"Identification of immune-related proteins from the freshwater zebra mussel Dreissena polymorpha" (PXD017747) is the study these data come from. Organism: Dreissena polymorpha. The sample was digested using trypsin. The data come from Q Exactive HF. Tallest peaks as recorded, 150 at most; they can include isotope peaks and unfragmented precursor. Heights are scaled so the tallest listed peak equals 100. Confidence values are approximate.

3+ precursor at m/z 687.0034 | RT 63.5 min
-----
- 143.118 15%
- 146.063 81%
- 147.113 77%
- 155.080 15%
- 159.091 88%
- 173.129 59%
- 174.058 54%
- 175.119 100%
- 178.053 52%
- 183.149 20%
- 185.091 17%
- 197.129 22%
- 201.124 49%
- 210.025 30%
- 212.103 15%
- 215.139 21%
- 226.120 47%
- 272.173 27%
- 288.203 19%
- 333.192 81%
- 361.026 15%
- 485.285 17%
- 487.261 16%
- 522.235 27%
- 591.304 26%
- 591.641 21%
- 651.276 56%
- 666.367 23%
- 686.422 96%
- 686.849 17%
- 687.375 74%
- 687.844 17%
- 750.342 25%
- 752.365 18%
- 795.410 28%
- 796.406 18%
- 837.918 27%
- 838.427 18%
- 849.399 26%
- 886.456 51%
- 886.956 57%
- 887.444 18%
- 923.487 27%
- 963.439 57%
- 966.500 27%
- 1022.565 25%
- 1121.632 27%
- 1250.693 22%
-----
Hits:
#1 (ac)-MNPSEAHEVVKEGYLWK (near certain)
Mods: acetylation on the N-terminus | Precursor error: +0.1 ppm | Matched intensity: 49% | Cleavages seen: 11 of 16 | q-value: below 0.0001 | From protein: non-specific serine/threonine protein kinase (DPMN_097458, A0A9D4LBT6) | Location: 1-17 | Protein's organism: Dreissena polymorpha | Neutral mass: 2057.988 Da
Peaks accounted for: {"146.063": "a1", "147.113": "y1", "159.091": "W immonium", "174.058": "b1", "185.091": "int. PS", "212.103": "int. NP", "333.192": "y2", "522.235": "int. PSEAH", "591.304": "y15^3", "591.641": "y15^3 iso1", "651.276": "int. PSEAHE", "666.367": "y5", "795.410": "y6", "796.406": "y6 iso1", "837.918": "y14^2", "838.427": "y14^2 iso1", "886.456": "y15^2", "886.956": "y15^2 iso1", "923.487": "y7", "1022.565": "y8", "1121.632": "y9", "1250.693": "y10"}